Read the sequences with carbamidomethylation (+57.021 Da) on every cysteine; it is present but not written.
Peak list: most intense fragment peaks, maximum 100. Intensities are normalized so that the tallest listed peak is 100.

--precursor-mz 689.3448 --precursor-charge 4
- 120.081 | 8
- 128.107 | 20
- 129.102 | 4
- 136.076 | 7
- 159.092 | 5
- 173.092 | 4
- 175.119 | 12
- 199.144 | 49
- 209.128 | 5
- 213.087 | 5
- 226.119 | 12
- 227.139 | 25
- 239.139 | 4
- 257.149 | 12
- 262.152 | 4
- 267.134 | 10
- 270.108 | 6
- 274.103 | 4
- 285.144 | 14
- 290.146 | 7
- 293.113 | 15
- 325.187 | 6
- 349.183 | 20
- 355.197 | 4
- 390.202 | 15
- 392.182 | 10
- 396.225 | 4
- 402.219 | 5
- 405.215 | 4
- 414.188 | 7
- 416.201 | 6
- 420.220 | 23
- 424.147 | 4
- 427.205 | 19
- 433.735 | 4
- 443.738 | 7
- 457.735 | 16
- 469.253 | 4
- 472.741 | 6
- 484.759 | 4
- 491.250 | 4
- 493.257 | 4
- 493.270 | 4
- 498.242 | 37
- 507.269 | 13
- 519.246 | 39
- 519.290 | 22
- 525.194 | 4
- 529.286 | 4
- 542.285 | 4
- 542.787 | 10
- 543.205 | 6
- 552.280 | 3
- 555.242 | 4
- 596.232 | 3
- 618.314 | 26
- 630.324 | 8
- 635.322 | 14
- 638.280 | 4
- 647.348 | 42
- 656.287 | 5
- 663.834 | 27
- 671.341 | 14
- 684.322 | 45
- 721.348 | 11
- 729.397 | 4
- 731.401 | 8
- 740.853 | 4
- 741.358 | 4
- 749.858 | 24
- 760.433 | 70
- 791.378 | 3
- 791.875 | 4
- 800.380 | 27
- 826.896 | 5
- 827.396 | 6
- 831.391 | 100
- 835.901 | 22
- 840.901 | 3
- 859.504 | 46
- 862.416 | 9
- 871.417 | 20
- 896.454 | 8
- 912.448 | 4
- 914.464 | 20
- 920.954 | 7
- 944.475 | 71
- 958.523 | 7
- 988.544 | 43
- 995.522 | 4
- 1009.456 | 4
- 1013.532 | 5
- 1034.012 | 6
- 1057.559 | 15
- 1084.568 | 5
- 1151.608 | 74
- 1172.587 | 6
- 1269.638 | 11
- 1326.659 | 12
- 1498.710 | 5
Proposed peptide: [+42.0106]-LEEKFPQVAATGDGPDIIFWAHDR - 60%
Precursor neutral mass: 2753.350 Da
Ion assignments: y6 = 831.391, y7 = 944.475, y5 = 684.322, y4 = 498.242, y14++ = 800.380, y11++ = 663.834, y22++++ = 618.314, y13++ = 749.858, y15++ = 835.901, a1 = 128.107, y16++ = 871.417, b7 = 914.464, y3 = 427.205, b7++ = 457.735, y8 = 1057.559, b2 = 285.144, y10++ = 635.322, b5-H2O = 671.341, b8++ = 507.269, PQ internal = 226.119, y11 = 1326.659, a2 = 257.149, y1 = 175.119, y12++ = 721.348, y10 = 1269.638, b9++ = 542.787, b2-H2O = 267.134, y16-H2O++ = 862.416, b7-H2O = 896.454, immonium F = 120.081, y2 = 290.146, y17++ = 920.954, b3 = 414.188, PQV internal = 325.187, y15-H2O++ M+1 = 827.396, y6++ = 416.201, DGP internal = 270.108, y9 = 1172.587, y7++ = 472.741, b9 = 1084.568, y15-H2O++ = 826.896, y13 = 1498.710, b8 = 1013.532, PD internal = 213.087, immonium W = 159.092, b8-H2O = 995.522, y8++ = 529.286, EKF internal = 405.215, y13-H2O++ M+1 = 741.358, y14-NH3++ = 791.875, TGD internal = 274.103, PQVA internal = 396.225, y13-H2O++ = 740.853, b4 = 542.285, AT internal = 173.092, y17-NH3++ = 912.448, y14-H2O++ = 791.378

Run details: This one is from Homo sapiens. DNMT3A1(1-427):H3Kc36me2 nucleosome complex cross-linked with EDC/sulfo-NHS, high-MW SDS-PAGE bands excised, trypsin digested, StageTip desalted; EASY-Spray 50 cm C18 nanoLC, Orbitrap Fusion Lumos, DDA, HCD, high/high acquisition. Experimental condition: material: recombinant DNMT3A1 (1-427) in complex with H3Kc36me2 nucleosomes; treatment: EDC/sulfo-NHS cross-linking; extract: gel bands above DNMT3A1 1-427, tryptic digest. The proteins had been digested by trypsin. Source instrument: Orbitrap Fusion Lumos.